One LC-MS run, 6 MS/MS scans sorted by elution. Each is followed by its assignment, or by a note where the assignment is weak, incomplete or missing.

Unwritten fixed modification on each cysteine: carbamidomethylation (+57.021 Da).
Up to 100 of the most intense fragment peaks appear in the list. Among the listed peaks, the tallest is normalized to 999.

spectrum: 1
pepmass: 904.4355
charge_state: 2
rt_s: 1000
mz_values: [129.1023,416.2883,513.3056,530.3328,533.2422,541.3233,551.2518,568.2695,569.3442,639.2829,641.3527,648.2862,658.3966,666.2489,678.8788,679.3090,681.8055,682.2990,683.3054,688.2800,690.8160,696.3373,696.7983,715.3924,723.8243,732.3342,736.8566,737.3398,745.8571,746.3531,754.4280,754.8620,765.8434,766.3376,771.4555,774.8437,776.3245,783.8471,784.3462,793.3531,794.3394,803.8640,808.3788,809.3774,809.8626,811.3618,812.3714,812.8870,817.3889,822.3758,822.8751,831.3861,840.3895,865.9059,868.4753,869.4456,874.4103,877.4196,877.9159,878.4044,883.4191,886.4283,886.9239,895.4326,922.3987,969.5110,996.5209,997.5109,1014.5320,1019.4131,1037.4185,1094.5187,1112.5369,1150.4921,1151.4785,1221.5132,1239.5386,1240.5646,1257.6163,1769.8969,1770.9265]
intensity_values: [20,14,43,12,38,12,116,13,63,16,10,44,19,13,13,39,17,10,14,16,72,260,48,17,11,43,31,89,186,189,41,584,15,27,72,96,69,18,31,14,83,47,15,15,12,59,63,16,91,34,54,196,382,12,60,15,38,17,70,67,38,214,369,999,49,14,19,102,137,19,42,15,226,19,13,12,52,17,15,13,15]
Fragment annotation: 416.2883 = y4+ | 530.3328 = y5+ +N | 658.3966 = y6+ +Q | 811.3618 = y7+ +D[Cation:Ca] | 1239.5386 = y11+ | 754.8620 = y13++ +LR | 812.3714 = y14++ +D | 569.3442 = b5+ | 754.4280 = b7+ +GQ | 868.4753 = b8+ +N | 997.5109 = b9+ +E | 1150.4921 = b10+ +D[Cation:Ca] | 696.7983 = b12++ +QN | 774.8437 = b14++ +VG | 831.3861 = b15++ +I | 129.1023 = y1-H2O+ | 513.3056 = y5-NH3+ | 641.3527 = y6-NH3+ | 793.3531 = y7-H2O+ | 794.3394 = y7-NH3+ | 922.3987 = y8-H2O+ | 1037.4185 = y9-NH3+ | 1221.5132 = y11-H2O+ | 745.8571 = y13-H2O++ | 746.3531 = y13-NH3++ | 803.8640 = y14-NH3++ | 688.2800 = b12-NH3++ | 737.3398 = b13-H2O++ | 765.8434 = b14-H2O++ | 766.3376 = b14-NH3++ | 822.3758 = b15-H2O++ | 822.8751 = b15-NH3++ | 969.5110 = a9+ | 895.4326 = p-H2O++
Peptide candidates:
#1 LADLRGQNEDQNVGIK plus a calcium ion in place of two protons (+37.947 Da), site not determined, 90%

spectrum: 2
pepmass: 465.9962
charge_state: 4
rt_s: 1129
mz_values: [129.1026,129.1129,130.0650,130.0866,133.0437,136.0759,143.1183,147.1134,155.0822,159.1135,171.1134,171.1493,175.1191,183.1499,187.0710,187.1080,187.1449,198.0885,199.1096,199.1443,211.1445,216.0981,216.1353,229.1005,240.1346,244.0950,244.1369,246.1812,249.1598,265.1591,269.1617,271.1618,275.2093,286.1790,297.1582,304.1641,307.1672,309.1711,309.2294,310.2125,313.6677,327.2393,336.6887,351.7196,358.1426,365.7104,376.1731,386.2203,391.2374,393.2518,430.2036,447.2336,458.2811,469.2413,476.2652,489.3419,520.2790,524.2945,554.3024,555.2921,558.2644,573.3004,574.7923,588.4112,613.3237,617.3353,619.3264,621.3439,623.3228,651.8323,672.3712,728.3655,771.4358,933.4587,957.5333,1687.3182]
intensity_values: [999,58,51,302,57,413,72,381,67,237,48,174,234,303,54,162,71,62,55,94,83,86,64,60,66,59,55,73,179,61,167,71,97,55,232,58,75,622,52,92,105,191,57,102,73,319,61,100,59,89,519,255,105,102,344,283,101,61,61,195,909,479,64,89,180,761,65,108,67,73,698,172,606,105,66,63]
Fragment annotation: 147.1134 = y1+ +K | 246.1812 = y2+ +V | 393.2518 = y3+ +F | 524.2945 = y4+ +M | 621.3439 = y5+ +P | 933.4587 = y8+ +D[Dehydrated]NT | 574.7923 = y10++ +SK | 623.3228 = y11++ +P | 651.8323 = y12++ +G | 327.2393 = b3+ +KVV | 458.2811 = b4+ +M | 129.1026 = y1-H2O+ | 130.0866 = y1-NH3+ | 211.1445 = b2-NH3+ | 309.2294 = b3-H2O+ | 310.2125 = b3-NH3+ | 271.1618 = b5-H2O++
Peptide candidates:
#1 KVVMTGPSKD[Dehydrated]NTPMFVK, 20%
#2 KVVMTGPS[Dehydrated]KDNTPMFVK, 10%
#3 KVVMTGPSKDNT[Dehydrated]PMFVK, 5%

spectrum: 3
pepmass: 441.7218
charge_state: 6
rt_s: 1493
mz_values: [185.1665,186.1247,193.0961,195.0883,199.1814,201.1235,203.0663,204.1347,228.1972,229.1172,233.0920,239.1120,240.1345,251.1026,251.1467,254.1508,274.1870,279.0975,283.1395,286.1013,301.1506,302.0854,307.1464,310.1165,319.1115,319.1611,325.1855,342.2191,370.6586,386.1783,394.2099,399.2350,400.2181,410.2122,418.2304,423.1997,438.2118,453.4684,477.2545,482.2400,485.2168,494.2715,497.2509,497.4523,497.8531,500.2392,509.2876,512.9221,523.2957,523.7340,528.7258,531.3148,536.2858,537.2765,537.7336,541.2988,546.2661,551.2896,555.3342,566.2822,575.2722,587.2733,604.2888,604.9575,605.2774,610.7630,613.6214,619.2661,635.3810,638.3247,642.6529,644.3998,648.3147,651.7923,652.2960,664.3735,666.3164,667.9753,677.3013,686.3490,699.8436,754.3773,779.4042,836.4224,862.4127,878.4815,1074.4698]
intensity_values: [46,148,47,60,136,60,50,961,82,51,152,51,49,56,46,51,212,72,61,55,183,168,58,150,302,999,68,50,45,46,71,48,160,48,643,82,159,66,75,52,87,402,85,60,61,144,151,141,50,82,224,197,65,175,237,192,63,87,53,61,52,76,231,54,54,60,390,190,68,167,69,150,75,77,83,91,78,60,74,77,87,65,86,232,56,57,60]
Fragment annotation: 204.1347 = y2+ +GK | 319.1611 = y3+ +N[Deamidated] | 418.2304 = y4+ +V | 531.3148 = y5+ +I | 644.3998 = y6+ +L | 477.2545 = y9++ +DGH | 541.2988 = y10++ +K | 279.0975 = b2+ +YD | 619.2661 = b11++ | 667.9753 = b18+++ | 186.1247 = y2-H2O+ | 301.1506 = y3-H2O+ | 400.2181 = y4-H2O+ | 251.1026 = a2+ | 310.1165 = DGH internal | 423.1997 = DGHL internal | 438.2118 = KDGH internal
Peptide candidates:
#1 YDSTHGRFDGTVEVKDGHLIVN[Deamidated]GK, 90%
Modifications: deamidation on N22
Theoretical neutral mass: 2644.2881 Da

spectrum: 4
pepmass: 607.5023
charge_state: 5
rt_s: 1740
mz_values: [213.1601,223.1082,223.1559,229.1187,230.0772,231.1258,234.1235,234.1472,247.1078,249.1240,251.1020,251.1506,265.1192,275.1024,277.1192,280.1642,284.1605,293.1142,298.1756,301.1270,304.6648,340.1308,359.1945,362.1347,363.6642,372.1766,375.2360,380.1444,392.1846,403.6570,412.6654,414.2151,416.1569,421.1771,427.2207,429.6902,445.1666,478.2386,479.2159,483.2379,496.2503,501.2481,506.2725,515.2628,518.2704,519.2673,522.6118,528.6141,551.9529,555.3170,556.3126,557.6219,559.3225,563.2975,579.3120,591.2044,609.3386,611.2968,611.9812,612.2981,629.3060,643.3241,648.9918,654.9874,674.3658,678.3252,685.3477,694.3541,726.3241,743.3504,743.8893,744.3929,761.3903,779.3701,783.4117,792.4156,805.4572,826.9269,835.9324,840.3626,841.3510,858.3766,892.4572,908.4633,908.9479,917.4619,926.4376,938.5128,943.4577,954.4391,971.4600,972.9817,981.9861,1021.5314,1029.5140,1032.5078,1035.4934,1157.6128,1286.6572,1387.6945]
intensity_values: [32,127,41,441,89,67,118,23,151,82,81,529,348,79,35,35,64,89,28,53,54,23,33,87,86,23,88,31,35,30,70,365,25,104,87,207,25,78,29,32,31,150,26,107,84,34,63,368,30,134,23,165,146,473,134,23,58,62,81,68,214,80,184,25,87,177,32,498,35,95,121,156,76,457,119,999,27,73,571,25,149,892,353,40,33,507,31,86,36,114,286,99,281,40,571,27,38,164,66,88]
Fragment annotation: 375.2360 = y3+ +TVR | 506.2725 = y4+ +M | 563.2975 = y5+ +G | 678.3252 = y6+ +D | 779.3701 = y7+ +T | 892.4572 = y8+ +L | 1029.5140 = y9+ +H | 515.2628 = y9++ | 1157.6128 = y10+ +K | 579.3120 = y10++ | 1286.6572 = y11+ +E | 1387.6945 = y12+ +T | 694.3541 = y12++ | 743.8893 = y13++ +V | 792.4156 = y14++ +P | 528.6141 = y14+++ | 835.9324 = y15++ +S | 557.6219 = y15+++ | 917.4619 = y16++ +Y | 611.9812 = y16+++ | 981.9861 = y17++ +E | 654.9874 = y17+++ | 251.1506 = b2+ +IH | 414.2151 = b3+ +Y | 501.2481 = b4+ +S | 629.3060 = b5+ +Q | 743.3504 = b6+ +N | 372.1766 = b6++ | 858.3766 = b7+ +D | 429.6902 = b7++ | 971.4600 = b8+ +L | 685.3477 = y12-H2O++ | 783.4117 = y14-H2O++ | 826.9269 = y15-H2O++ | 908.4633 = y16-H2O++ | 908.9479 = y16-NH3++ | 972.9817 = y17-H2O++ | 483.2379 = b4-H2O+ | 611.2968 = b5-H2O+ | 726.3241 = b6-NH3+ | 363.6642 = b6-NH3++ | 840.3626 = b7-H2O+ | 841.3510 = b7-NH3+ | 421.1771 = b7-NH3++ | 954.4391 = b8-NH3+ | 223.1559 = a2+ | 213.1601 = LV internal | 223.1082 = YS-CO internal | 229.1187 = DL internal | 230.0772 = ND internal | 251.1020 = YS internal | 265.1192 = EY-CO internal | 275.1024 = EY-H2O internal | 280.1642 = PVT-H2O internal | 284.1605 = SPV internal | 293.1142 = EY internal | 298.1756 = PVT internal | 359.1945 = TEK internal | 362.1347 = EYS-H2O internal | 380.1444 = EYS internal | 392.1846 = VEY internal | 427.2207 = PVTE internal | 445.1666 = SQND internal | 479.2159 = VEYS internal | 496.2503 = TEKH internal | 555.3170 = PVTEK internal | 612.2981 = b5-H2O+ iso1 | 744.3929 = y13++ iso1
Peptide candidates:
#1 IHYSQNDLVEYSPVTEKHLTDGMTVR at M+1, 99%
Modifications: none
Theoretical neutral mass: 3031.4709 Da

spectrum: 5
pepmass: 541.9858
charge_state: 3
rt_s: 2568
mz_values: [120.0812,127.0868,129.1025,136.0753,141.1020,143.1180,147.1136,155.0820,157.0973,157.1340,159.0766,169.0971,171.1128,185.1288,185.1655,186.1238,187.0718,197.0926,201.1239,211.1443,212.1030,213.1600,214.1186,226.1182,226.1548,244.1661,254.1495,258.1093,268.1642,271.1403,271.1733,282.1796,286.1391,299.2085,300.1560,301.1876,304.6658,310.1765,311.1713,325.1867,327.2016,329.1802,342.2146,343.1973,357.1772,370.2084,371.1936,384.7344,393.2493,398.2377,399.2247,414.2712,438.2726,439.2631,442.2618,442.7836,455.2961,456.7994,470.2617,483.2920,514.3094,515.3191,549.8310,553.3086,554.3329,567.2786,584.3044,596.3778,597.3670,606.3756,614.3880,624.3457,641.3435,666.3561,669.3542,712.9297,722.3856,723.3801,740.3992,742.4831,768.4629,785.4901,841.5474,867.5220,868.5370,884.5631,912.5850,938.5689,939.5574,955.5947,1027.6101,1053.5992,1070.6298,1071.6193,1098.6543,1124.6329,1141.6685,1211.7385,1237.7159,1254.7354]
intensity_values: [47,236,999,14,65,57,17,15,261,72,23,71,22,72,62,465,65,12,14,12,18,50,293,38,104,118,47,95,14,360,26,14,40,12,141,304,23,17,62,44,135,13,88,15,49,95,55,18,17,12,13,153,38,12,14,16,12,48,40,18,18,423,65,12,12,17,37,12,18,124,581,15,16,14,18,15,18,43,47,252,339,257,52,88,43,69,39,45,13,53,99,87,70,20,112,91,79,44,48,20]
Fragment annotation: 147.1136 = y1+ +K | 244.1661 = y2+ +P | 301.1876 = y3+ +G | 414.2712 = y4+ +L | 515.3191 = y5+ +T | 614.3880 = y6+ +V | 785.4901 = y7+ +K[Carbamyl] | 393.2493 = y7++ | 884.5631 = y8+ +V | 442.7836 = y8++ | 955.5947 = y9+ +A | 1070.6298 = y10+ +D | 1141.6685 = y11+ +A | 1254.7354 = y12+ +L | 157.0973 = b2+ +GV | 271.1403 = b3+ +N | 370.2084 = b4+ +V | 483.2920 = b5+ +L | 554.3329 = b6+ +A | 669.3542 = b7+ +D | 740.3992 = b8+ +A | 226.1548 = y2-H2O+ | 596.3778 = y6-H2O+ | 597.3670 = y6-NH3+ | 768.4629 = y7-NH3+ | 384.7344 = y7-NH3++ | 867.5220 = y8-NH3+ | 938.5689 = y9-NH3+ | 1053.5992 = y10-NH3+ | 1124.6329 = y11-NH3+ | 1237.7159 = y12-NH3+ | 722.3856 = b8-H2O+ | 129.1025 = a2+ | 342.2146 = a4+ | 455.2961 = a5+ | 127.0868 = GP-CO internal | 143.1180 = AV-CO internal | 155.0820 = GP internal | 157.1340 = LA-CO internal | 159.0766 = AD-CO internal | 171.1128 = AV internal | 185.1288 = LA internal | 185.1655 = VL-CO internal | 186.1238 = VN-CO internal | 187.0718 = AD internal | 201.1239 = VT internal | 213.1600 = VL internal | 214.1186 = VN internal | 258.1093 = ADA internal | 268.1642 = LGP internal | 286.1391 = DAV internal | 300.1560 = LAD internal | 327.2016 = NVL internal | 357.1772 = ADAV internal | 371.1936 = LADA internal | 398.2377 = NVLA internal | 399.2247 = VLAD internal
Peptide candidates:
#1 GVNVLADAVK[Carbamyl]VTLGPK, 90%
Modifications: carbamylation on K10
Theoretical neutral mass: 1622.9356 Da

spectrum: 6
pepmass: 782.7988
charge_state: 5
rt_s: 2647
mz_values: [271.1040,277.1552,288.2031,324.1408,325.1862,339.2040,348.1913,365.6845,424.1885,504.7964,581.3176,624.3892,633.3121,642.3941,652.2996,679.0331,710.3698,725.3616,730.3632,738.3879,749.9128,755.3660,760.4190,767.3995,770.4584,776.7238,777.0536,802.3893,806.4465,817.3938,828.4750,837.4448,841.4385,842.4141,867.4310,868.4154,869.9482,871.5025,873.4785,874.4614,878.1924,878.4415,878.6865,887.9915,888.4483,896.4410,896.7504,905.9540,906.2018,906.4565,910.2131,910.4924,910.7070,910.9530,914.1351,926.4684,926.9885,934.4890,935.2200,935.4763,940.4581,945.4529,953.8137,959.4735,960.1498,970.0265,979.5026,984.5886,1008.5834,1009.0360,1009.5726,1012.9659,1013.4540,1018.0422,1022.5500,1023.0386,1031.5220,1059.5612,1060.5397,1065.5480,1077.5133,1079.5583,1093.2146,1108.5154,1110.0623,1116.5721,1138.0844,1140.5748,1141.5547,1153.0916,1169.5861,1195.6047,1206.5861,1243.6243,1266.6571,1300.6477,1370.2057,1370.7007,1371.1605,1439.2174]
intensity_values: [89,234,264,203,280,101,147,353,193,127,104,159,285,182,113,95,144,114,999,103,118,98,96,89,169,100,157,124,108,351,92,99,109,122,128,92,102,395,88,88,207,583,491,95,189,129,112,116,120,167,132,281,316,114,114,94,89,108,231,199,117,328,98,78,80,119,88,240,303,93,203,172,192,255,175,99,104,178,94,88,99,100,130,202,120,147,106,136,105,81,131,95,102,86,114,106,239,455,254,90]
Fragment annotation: 633.3121 = y5+ | 730.3632 = y6+ +P | 365.6845 = y6++ | 817.3938 = y7+ +S | 888.4483 = y8+ +A | 945.4529 = y9+ +G | 1108.5154 = y10+ +Y | 1079.5583 = y19++ | 1153.0916 = y20++ +F | 1370.2057 = y24++ | 959.4735 = y25+++ +H | 1116.5721 = y29+++ | 1031.5220 = b10+ | 1370.7007 = y24++ iso1
Peptide candidates:
#1 SLSNSAATLWHPEAHFDWVRPGIILYGASPSGQWR at M+3, 90%
Modifications: none
Theoretical neutral mass: 3905.9390 Da

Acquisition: Digestion was done with trypsin. Recorded with HCD fragmentation (instrument: Q Exactive).